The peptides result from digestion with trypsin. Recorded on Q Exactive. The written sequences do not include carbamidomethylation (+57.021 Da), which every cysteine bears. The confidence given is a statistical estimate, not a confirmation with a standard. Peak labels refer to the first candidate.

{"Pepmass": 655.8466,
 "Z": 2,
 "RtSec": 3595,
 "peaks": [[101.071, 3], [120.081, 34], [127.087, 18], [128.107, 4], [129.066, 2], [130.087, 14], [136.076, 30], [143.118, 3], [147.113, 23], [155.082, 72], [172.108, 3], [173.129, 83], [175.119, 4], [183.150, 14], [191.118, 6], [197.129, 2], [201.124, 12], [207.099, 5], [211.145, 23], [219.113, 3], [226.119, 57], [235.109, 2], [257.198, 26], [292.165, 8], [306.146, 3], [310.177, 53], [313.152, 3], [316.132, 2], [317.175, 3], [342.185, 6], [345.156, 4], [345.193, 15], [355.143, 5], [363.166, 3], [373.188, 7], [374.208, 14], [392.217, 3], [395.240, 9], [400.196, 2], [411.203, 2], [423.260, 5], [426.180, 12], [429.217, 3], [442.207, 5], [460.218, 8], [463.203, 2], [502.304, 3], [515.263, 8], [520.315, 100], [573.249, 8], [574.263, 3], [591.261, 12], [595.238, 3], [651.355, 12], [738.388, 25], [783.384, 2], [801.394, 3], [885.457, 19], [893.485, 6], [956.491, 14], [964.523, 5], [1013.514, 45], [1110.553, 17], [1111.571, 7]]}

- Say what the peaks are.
  101.071 = internal GA-CO, 120.081 = imm F, 127.087 = internal PG-CO, 129.066 = internal GA, 130.087 = y1-NH3, 136.076 = imm Y, 147.113 = y1, 155.082 = internal PG, 173.129 = a2, 183.150 = internal LP-CO, 191.118 = internal AF-CO, 201.124 = b2, 211.145 = internal LP, 219.113 = internal AF, 226.119 = internal PGA, 235.109 = internal FS, 292.165 = y2-H2O, 306.146 = internal AFS, 310.177 = y2, 316.132 = internal SMP, 342.185 = internal MPL, 363.166 = internal GAFS, 373.188 = internal PGAF, 374.208 = internal PLY, 423.260 = y3, 429.217 = internal SMPL, 460.218 = internal PGAFS, 463.203 = internal FSMP, 502.304 = y4-H2O, 520.315 = y4, 591.261 = internal PGAFSM, 651.355 = y5, 738.388 = y6, 885.457 = y7, 956.491 = y8, 1013.514 = y9

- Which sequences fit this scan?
  #1 SLPGAFSMPLYK	99%

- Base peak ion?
  At m/z 520.315 the ion is y4, which denotes the last 4 residues (PLYK), charge 1+.

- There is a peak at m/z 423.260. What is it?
  That peak, m/z 423.260, is y3: the last 3 residues (LYK), charge 1+.